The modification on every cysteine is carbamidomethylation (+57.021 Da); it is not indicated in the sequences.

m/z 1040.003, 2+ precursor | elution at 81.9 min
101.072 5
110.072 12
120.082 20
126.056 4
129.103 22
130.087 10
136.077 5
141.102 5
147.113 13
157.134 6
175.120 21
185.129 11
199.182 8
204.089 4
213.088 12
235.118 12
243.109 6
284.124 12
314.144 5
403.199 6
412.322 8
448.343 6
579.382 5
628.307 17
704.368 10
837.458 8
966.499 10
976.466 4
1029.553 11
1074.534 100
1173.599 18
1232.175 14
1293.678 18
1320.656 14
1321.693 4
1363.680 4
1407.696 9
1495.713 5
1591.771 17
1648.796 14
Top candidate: APDFGPSSFVPSWGATATGAR
Est. probability: 90%
Calculated mass: 2077.9858 Da
Matched intensity: 51%
Bonds covered: 9 of 20
Organism: Homo sapiens
Neutral mass: 2077.991 Da
Order not shown by the fragments: A1-D3, P6-S7, P11-W13, G14-A20
Annotation: 175.120 (y1), 704.368 (y8), 1074.534 (y11), 1173.599 (y12), 1320.656 (y13), 1407.696 (y14), 1591.771 (y16), 1648.796 (y17), 284.124 (b3), 141.102 (a2), 213.088 (int(PD)), 120.082 (F immonium)

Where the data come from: Organism of origin: Homo sapiens. Sample details: material: liver tissue; method: LC-MS/MS, Q Exactive HF. Method used for fragmentation: HCD.